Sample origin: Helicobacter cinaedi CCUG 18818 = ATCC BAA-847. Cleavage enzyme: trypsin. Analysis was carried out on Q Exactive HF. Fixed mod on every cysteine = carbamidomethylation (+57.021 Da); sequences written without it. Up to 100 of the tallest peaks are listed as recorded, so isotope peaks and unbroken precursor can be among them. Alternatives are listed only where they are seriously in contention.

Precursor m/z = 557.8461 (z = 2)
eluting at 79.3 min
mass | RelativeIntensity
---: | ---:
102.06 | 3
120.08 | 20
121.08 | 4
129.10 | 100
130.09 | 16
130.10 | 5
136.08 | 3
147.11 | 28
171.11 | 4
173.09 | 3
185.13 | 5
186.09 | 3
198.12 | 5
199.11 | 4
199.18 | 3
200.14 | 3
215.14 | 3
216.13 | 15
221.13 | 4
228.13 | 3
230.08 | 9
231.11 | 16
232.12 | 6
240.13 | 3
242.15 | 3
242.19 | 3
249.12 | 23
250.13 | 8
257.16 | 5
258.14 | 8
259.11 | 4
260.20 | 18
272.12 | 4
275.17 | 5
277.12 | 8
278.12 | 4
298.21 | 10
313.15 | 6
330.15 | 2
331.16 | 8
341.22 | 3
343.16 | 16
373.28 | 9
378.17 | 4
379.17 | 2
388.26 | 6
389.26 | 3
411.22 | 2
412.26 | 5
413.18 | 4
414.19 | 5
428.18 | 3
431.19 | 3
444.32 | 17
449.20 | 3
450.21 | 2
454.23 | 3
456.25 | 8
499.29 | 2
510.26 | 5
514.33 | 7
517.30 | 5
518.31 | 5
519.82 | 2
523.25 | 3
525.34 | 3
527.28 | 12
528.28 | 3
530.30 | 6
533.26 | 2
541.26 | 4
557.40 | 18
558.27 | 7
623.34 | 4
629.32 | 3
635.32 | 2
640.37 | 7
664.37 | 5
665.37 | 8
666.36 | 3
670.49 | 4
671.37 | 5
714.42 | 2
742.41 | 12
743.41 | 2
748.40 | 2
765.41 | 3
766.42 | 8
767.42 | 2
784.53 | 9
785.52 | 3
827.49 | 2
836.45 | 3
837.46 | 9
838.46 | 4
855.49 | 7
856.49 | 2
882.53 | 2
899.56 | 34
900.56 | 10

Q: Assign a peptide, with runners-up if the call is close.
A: SKDNLIALLK
Probability correct: 99%

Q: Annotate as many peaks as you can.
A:
147.11 → y1
260.20 → y2
373.28 → y3
444.32 → y4
670.49 → y6
784.53 → y7
899.56 → y8
514.33 → y9++
216.13 → b2
331.16 → b3
671.37 → b6
742.41 → b7
855.49 → b8
129.10 → y1-H2O
130.09 → y1-NH3
242.19 → y2-H2O
882.53 → y8-NH3
198.12 → b2-H2O
199.11 → b2-NH3
313.15 → b3-H2O
428.18 → b4-NH3
541.26 → b5-NH3
714.42 → a7
827.49 → a8
298.21 → internal-LIA
341.22 → internal-NLI
343.16 → internal-DNL
412.26 → internal-NLIA
456.25 → internal-DNLI
130.10 → y1-H2O isotope
743.41 → b7 isotope
856.49 → b8 isotope
900.56 → y8 isotope

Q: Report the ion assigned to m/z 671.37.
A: m/z 671.37 is assigned as b6, that is, the first 6 residues (SKDNLI), charge 1+.

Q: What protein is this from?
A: Acriflavine resistance protein (HCBAA847_0630, A0AAI8QGE3), residues 666 to 675.

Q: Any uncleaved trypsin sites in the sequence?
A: n = 1; after K2.

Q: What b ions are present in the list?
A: b2, b3, b6, b7 and b8.